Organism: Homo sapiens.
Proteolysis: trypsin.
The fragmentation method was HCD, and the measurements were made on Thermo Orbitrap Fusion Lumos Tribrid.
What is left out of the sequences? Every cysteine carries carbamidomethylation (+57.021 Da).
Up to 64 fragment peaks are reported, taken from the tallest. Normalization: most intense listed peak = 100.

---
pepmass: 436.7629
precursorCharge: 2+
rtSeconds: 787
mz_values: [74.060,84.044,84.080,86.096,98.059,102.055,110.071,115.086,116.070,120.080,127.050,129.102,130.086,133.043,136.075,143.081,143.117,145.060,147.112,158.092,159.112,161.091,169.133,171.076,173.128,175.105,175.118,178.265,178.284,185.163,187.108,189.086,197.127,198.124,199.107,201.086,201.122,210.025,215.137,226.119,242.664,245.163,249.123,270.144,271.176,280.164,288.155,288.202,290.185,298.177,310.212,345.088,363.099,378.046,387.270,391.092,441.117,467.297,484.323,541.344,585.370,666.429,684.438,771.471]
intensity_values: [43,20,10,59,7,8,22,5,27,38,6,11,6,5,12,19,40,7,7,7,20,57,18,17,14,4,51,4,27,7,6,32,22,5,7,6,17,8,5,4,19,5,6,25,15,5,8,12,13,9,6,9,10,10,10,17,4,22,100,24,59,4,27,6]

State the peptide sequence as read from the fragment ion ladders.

At charge 2+, a precursor m/z of 436.7629 gives a neutral mass of 871.511 Da.

y series, read from the C-terminus, beginning at water plus a proton (19.018):
y1 175.118: +156.100 = R
y2 288.202: +113.084 = L/I
y3 387.270: +99.068 = V
y4 484.323: +97.053 = P
y5 585.370: +101.047 = T
y6 684.438: +99.068 = V
y7 771.471: +87.033 = S
Spacing between the final y ion and MH+: 101.05 = T

Stepping through the b ions from the N-terminus, beginning from a proton (1.007):
b2 189.086: +188.079 = possibly G + M, or S + T
b3 288.155: +99.069 = V

The sequence assigned to this spectrum is TSVTPVLR, and its computed mass is 871.513 Da. The masses do not tell L from I, so that choice is not read from the ladders.

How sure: high, 99%
Peak annotations: 484.32 is y4 | 86.10 is imm(L/I) | 585.37 is y5 | 161.09 is a2 | 175.12 is y1 | 74.06 is a1 | 189.09 is b2 | 684.44 is y6 | 270.14 is b3-H2O | 197.13 is int(PV) | 467.30 is y4-NH3 | 159.11 is int(SV-CO) | 242.66 is y4^2+ | 169.13 is int(PV-CO) | 201.12 is int(VT) | 171.08 is b2-H2O | 271.18 is y2-NH3 | 173.13 is int(VT-CO) | 288.20 is y2 | 387.27 is y3 | 298.18 is int(VTP) | 288.16 is b3 | 199.11 is int(TP) | 158.09 is y1-NH3 | 771.47 is y7 | 310.21 is int(PVL) | 187.11 is int(SV) | 280.16 is int(VTP-H2O) | 666.43 is y6-H2O